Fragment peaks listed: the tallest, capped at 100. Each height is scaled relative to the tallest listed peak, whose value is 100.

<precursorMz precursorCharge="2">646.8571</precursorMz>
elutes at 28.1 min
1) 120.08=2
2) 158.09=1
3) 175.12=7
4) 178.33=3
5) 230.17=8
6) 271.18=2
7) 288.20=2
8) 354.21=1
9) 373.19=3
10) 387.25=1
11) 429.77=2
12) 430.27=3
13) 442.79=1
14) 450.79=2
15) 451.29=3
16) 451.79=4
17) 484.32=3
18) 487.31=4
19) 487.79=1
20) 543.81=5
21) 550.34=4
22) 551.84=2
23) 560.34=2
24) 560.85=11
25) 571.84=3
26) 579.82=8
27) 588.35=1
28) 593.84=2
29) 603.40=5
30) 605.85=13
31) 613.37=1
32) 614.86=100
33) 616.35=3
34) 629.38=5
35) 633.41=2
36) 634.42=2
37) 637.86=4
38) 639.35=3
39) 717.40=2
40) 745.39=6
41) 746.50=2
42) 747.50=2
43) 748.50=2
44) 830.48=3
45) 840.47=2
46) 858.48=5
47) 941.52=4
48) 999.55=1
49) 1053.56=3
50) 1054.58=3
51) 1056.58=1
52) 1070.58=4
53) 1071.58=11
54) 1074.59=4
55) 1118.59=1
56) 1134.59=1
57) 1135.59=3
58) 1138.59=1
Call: EK(+229.16)EELM(+15.99)LR, 0.85
Formula: C52[13C]4H98N13[15N]O18S | Error: -1.0 ppm | Backbone bonds with an ion: 6 of 7 | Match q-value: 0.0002 | Species: Homo sapiens
Peak identities:
175.12: y(1)
288.20: y(2)
487.31: b(2)
616.35: b(3)
745.39: b(4)
858.48: b(5)
1118.59: b(7)
158.09: y(1)-NH3
271.18: y(2)-NH3
484.32: y(4)-CH4SO
613.37: y(5)-CH4SO
840.47: b(5)-H2O
941.52: b(6)-CH4SO
588.35: a(3)
717.40: a(4)
830.48: a(5)
614.86: precursor-CH4SO++
637.86: precursor-H2O++
230.17: whole tag

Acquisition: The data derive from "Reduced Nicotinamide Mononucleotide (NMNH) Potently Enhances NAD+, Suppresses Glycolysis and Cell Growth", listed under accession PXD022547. Organism: Homo sapiens. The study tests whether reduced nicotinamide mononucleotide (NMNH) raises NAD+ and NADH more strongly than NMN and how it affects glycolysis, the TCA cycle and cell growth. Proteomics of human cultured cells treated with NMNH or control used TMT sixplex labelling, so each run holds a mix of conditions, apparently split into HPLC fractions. Recorded for this sample: material: cultured cells. Enzyme: trypsin. MS2 spectra: HCD, acquired on Orbitrap Fusion Lumos.